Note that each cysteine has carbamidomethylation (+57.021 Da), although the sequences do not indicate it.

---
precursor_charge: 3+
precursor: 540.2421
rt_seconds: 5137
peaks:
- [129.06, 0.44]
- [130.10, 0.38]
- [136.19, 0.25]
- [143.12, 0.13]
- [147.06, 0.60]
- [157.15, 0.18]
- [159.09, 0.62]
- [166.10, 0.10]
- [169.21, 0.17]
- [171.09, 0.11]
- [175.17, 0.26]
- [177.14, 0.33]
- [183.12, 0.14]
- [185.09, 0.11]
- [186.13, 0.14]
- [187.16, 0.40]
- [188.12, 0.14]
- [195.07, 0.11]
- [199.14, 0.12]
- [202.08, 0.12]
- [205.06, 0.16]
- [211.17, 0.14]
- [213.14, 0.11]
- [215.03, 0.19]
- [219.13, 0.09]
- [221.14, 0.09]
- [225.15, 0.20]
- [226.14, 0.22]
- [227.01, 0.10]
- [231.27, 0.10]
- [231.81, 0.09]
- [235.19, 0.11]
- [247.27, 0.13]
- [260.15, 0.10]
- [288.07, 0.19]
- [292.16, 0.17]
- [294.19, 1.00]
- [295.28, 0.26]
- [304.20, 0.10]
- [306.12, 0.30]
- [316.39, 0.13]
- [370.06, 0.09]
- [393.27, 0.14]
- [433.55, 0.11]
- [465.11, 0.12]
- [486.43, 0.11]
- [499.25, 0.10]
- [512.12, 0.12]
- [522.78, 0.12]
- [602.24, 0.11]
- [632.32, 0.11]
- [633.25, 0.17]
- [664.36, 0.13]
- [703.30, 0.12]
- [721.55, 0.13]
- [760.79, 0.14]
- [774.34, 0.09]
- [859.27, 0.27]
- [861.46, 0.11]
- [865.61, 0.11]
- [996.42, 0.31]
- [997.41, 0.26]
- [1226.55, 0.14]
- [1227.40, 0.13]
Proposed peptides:
1. VSGFTMHTFSDDFK - secure
Mods: none | Mass error: -5.5 ppm | Matched intensity: 38% | Bonds covered: 9 of 13 | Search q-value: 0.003 | From protein: Calcineurin-like phosphoesterase domain-containing protein (AB1Y20_004849, A0AB34IYN6) | Taxon: Prymnesium parvum | Precursor neutral mass: 1617.704 Da | Order taken from the database: G3-M6, S10-D11
Fragment assignments: 294.19 -> y2; 159.09 -> a2; 147.06 -> y1; 129.06 -> y1-H2O; 187.16 -> b2; 996.42 -> y8; 306.12 -> y5^2+; 859.27 -> y7; 226.14 -> b3-H2O; 205.06 -> y3^2+; 760.79 -> y13^2+; 861.46 -> b8

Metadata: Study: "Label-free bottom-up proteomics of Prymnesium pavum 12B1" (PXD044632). The sample comes from Prymnesium parvum. Recorded for this sample: strain: 12B1; material: lyophilized cell pellet; extract: tryptic peptides (urea/SDS lysate). The enzyme used for digestion was trypsin. MS2 spectra: HCD, acquired on Orbitrap Fusion. Fragment masses are of low resolution, good to about 0.5 m/z.